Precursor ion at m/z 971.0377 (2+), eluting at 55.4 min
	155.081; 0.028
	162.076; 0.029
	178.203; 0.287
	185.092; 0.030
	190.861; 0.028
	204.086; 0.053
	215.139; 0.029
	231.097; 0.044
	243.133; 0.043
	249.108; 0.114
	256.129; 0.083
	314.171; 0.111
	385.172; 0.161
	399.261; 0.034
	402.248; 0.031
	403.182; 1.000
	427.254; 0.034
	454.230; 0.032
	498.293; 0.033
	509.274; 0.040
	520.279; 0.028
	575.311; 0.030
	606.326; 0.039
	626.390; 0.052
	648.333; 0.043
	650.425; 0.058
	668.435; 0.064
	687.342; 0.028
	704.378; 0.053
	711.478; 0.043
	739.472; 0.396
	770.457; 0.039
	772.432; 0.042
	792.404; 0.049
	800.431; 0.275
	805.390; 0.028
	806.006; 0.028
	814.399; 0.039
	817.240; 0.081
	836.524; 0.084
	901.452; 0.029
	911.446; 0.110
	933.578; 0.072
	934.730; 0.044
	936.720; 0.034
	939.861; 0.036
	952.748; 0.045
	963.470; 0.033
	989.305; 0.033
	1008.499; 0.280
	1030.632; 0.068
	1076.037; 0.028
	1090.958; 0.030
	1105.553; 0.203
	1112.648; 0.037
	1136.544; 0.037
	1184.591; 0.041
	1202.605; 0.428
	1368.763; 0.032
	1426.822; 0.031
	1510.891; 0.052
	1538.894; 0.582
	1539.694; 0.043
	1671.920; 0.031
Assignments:
249.108	y2 +TE
403.182	y4 +PG
814.399	y9
911.446	y10 +P
1008.499	y11 +P
1105.553	y12 +P
1202.605	y13 +P
243.133	b2 +LE
314.171	b3 +A
427.254	b4 +I
668.435	b6 +KL
739.472	b7 +A
836.524	b8 +P
933.578	b9 +P
1030.632	b10 +P
1538.894	b16
231.097	y2-H2O
385.172	y4-H2O
1184.591	y13-H2O
650.425	b6-H2O
215.139	a2
399.261	a4
711.478	a7
1510.891	a16
155.081	int(PG)
185.092	int(PS)
256.129	int(PGT)
509.274	int(PPSGGL)
Peptide: LEAIKLAPPPPPSGGLPGTE (99%)
Modifications: none
Monoisotopic mass: 1940.0619 Da
Error: -0.5 ppm
Explained intensity: 70%
From protein: Uncharacterized protein (LOC112280626, A0A2K1KT03)
Residues: 77-96
Species: Physcomitrium patens

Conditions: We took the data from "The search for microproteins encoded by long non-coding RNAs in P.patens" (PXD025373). In terms of species, the sample is from Physcomitrium patens. The sample: material: gametophore; extract: endogenous peptides. The peptides were not produced by a protease digestion step. How were the spectra acquired? On Q Exactive HF, using HCD.